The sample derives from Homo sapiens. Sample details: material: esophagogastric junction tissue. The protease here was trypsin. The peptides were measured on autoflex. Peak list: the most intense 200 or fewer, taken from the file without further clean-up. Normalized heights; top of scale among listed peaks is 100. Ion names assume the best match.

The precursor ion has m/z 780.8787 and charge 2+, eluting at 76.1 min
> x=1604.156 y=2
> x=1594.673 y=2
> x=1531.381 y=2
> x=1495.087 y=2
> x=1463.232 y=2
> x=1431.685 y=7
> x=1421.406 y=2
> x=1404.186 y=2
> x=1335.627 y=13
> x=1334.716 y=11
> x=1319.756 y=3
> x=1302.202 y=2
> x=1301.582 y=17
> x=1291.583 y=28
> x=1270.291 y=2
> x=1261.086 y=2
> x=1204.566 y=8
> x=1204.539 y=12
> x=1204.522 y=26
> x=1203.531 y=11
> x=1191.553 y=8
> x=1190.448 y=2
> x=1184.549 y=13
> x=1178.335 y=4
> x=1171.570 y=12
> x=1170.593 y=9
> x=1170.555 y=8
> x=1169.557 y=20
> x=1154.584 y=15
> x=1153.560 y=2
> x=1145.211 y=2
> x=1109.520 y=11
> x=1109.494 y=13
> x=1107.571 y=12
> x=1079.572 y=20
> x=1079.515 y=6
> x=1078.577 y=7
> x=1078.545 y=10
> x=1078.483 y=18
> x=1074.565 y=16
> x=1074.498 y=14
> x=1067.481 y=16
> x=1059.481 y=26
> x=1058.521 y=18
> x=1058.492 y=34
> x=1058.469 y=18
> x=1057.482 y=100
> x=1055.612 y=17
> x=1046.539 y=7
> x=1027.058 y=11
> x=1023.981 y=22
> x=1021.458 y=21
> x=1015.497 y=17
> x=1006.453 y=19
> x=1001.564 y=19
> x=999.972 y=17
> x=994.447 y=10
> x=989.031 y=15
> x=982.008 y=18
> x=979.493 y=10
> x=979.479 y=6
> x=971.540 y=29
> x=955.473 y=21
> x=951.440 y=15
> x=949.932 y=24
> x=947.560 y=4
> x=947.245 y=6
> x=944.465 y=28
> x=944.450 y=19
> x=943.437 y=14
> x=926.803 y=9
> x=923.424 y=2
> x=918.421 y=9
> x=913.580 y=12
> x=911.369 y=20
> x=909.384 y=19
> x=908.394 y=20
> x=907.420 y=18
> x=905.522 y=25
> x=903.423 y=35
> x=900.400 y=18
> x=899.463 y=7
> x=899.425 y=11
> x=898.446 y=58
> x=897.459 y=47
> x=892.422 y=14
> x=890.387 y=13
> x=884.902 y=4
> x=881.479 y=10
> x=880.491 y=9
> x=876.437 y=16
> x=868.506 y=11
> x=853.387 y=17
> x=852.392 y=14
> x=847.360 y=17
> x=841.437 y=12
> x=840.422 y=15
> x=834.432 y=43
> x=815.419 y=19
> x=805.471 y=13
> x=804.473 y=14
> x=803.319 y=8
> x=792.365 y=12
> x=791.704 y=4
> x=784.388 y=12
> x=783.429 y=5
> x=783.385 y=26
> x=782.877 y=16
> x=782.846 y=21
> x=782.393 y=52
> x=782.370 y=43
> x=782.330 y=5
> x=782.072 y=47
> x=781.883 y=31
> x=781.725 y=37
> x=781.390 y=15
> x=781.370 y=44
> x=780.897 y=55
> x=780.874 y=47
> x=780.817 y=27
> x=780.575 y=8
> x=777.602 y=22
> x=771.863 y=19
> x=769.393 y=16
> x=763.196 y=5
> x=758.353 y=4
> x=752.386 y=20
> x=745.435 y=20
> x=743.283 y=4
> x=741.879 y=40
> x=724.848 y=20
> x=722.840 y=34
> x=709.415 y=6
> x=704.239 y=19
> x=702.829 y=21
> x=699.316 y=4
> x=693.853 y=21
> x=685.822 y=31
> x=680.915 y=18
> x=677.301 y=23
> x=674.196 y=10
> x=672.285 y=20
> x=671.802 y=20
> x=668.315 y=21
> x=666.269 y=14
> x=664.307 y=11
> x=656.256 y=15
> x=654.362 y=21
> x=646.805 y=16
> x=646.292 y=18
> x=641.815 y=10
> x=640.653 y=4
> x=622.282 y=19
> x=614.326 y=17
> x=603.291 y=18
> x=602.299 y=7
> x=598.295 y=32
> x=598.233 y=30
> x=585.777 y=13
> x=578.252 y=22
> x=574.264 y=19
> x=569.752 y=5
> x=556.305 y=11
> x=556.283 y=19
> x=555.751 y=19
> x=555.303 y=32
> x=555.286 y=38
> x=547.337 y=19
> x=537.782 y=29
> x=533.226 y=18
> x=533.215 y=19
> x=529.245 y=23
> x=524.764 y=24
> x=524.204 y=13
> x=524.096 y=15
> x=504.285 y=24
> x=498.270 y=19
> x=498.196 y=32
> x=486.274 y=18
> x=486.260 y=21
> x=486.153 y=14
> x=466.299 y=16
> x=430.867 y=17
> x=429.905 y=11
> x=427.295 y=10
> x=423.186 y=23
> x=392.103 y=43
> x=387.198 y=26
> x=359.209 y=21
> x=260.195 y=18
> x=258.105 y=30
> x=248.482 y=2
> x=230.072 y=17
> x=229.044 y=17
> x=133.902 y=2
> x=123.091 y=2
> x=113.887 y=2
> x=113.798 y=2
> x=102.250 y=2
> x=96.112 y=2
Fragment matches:
| m/z | ion |
|---|---|
| 498.270 | y4 |
| 555.286 | y5 |
| 654.362 | y6 |
| 769.393 | y7 |
| 840.422 | y8 |
| 897.459 | y9 |
| 1057.482 | y10 |
| 529.245 | y10²⁺ |
| 1204.522 | y11 |
| 1291.583 | y12 |
| 646.292 | y12²⁺ |
| 702.829 | y13²⁺ |
| 504.285 | b5 |
| 664.307 | b6 |
| 792.365 | b8 |
| 1006.453 | b10 |
| 722.840 | y14-NH3²⁺ |
| 486.274 | b5-H2O |
| 771.863 | p-H2O²⁺ |
| 780.874 | p²⁺ |
| 781.370 | p²⁺ 13C |
| 1058.492 | y10 13C |
Top hit: VGLSFC[+57.0215]GADVGGFFK
Estimated confidence: 99%
Chemical formula: C72H105N17O20S
Calculated monoisotopic mass: 1559.7443 Da
Precursor mass error: -0.9 ppm
Share of listed intensity explained: 19%
Bond coverage: 10 of 14
Neutral mass: 1559.743 Da
Cleavage: one end was not made by the enzyme